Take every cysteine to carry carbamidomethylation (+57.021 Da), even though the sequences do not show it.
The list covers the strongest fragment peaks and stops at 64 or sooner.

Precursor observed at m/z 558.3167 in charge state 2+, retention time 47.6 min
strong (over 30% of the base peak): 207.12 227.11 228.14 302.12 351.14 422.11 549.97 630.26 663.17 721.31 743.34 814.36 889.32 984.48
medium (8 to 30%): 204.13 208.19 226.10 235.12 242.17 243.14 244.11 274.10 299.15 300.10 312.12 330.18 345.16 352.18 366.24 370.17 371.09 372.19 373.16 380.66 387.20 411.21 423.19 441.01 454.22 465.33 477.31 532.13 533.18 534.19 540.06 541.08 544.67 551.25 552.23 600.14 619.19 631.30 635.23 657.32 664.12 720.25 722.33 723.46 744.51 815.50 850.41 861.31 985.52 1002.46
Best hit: MGLAINELVR - 0.99
Modifications: none
Chemical formula: C48H86N14O14S
Theoretical neutral mass: 1114.6169 Da
Error: +1.8 ppm
Intensity explained: 30%
Backbone bonds with an ion: 6 of 9
Protein: Urocanate hydratase (hutU, P25503)
Residues: 417-426
Precursor neutral mass: 1114.619 Da
Residues whose order the peaks leave open: G2-L3, L8-R10
Assignments:
387.20: y(3)
630.26: y(5)
743.34: y(6)
814.36: y(7)
984.48: y(9)
302.12: b(3)
373.16: b(4)
600.14: b(6)
370.17: y(3)-17
345.16: a(4)
274.10: y(2) or a(3)
631.30: y(5) isotope
744.51: y(6) isotope
815.50: y(7) isotope
985.52: y(9) isotope

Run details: Sample: Bacillus subtilis subsp. subtilis NCIB 3610 = ATCC 6051 = DSM 10. Sample conditions: strain: NCIB 3610; material: pellicle biofilm cells; time: 32 h. Protein cleavage by trypsin. Acquired with HCD fragmentation. Fragments were measured at unit resolution, so match them within 0.5 m/z.